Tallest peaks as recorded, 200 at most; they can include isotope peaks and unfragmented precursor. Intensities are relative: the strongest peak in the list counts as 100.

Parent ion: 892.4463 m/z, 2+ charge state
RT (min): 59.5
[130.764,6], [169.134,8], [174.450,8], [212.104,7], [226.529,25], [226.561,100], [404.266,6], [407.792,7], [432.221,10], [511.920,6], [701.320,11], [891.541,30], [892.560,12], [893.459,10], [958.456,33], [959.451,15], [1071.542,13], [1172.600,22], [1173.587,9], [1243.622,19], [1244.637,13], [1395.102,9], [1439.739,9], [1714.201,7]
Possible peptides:
1. ASADPVATIGSIGPDGERA (0.90)
Monoisotopic mass: 1782.8748 Da
Explained intensity: 32%
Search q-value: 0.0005
Precursor neutral mass: 1782.878 Da
Peptide ends: one end was not made by the enzyme
Residues the ladder does not order: A1-D4, P5-V6, G10-I12, G13-D15, G16-A19
Fragment matches:
| m/z | ion |
|---|---|
| 212.104 | b3-H2O |
| 432.221 | y4 |
| 701.320 | y7 |
| 958.456 | y10 |
| 1071.542 | y11 |
| 1172.600 | y12 |
| 1243.622 | y13 |
| 1439.739 | y15 |

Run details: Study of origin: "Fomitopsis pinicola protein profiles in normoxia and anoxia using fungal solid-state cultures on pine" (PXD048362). Sample organism: Fomitopsis pinicola. Proteins were proteolysed with trypsin. Spectra from Orbitrap Exploris 480.